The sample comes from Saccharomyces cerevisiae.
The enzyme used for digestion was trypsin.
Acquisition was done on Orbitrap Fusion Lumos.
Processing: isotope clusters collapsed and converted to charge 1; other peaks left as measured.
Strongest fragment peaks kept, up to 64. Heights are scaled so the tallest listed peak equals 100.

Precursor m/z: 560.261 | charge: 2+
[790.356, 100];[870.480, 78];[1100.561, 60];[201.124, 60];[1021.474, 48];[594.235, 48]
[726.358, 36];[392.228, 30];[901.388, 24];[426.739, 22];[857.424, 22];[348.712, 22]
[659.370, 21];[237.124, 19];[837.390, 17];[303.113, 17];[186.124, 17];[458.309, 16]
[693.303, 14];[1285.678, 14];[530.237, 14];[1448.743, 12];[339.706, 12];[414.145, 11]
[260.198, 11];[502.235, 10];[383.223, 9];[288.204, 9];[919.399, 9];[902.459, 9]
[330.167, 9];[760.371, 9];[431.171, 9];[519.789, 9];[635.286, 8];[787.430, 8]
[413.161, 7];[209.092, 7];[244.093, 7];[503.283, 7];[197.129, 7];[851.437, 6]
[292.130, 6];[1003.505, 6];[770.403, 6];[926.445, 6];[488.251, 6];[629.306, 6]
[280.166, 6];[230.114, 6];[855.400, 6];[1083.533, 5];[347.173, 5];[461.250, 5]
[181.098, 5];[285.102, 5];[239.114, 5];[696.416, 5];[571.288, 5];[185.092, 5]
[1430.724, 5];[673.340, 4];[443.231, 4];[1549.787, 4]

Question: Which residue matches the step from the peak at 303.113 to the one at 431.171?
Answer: They sit 128.058 apart, and that matches glutamine (Q) (residue mass 128.059).

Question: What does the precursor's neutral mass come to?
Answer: The expression (m/z − 1.00728) × 2 evaluates to 1118.507 Da.

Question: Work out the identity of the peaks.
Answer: 790.356 is y6 | 201.124 is b2 | 594.235 is y4 | 726.358 is y6-CH4SO | 901.388 is y7-H2O | 303.113 is y2 | 693.303 is y5 | 530.237 is y4-CH4SO | 414.145 is y3-NH3 | 919.399 is y7 | 330.167 is b3 | 431.171 is y3 | 635.286 is internal PVYQM[Oxidation] | 413.161 is y3-H2O | 488.251 is internal PVYQ | 629.306 is y5-CH4SO | 855.400 is y7-CH4SO | 285.102 is y2-H2O | 239.114 is y2-CH4SO

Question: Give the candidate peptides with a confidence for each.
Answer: {"TVEPVYQM[Oxidation]H": "98%"}